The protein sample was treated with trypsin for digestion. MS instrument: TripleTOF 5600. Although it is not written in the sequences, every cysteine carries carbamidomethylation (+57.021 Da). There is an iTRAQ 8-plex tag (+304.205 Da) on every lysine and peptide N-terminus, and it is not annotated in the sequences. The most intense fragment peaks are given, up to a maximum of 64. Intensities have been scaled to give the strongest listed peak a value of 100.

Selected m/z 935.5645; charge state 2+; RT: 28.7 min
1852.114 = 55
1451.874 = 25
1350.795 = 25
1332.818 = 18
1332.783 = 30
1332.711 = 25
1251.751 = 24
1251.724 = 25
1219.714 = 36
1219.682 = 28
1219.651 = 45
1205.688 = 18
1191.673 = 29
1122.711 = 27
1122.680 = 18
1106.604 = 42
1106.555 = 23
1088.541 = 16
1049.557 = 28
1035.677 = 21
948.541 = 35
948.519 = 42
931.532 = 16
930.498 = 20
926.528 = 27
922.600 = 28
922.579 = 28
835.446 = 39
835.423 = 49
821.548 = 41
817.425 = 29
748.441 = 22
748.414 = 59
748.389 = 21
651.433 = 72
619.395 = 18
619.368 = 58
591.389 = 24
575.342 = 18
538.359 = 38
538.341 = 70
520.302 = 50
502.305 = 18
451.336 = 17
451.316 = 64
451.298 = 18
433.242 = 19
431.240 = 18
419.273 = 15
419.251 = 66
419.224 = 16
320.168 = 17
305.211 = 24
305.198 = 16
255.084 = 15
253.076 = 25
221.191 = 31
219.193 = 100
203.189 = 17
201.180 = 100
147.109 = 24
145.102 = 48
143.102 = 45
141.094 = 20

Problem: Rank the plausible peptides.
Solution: NTVESITGIISK (prob. 0.99)

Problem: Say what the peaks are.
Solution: 451.316: y1 | 538.359: y2 | 651.433: y3 | 821.548: y5 | 922.579: y6 | 1035.677: y7 | 1122.711: y8 | 1251.751: y9 | 1350.795: y10 | 1451.874: y11 | 419.251: b1 | 520.302: b2 | 619.368: b3 | 748.414: b4 | 835.446: b5 | 948.541: b6 | 1106.604: b8 | 1219.682: b9 | 1332.783: b10 | 1332.818: y10-H2O | 817.425: b5-H2O | 305.211: tag ion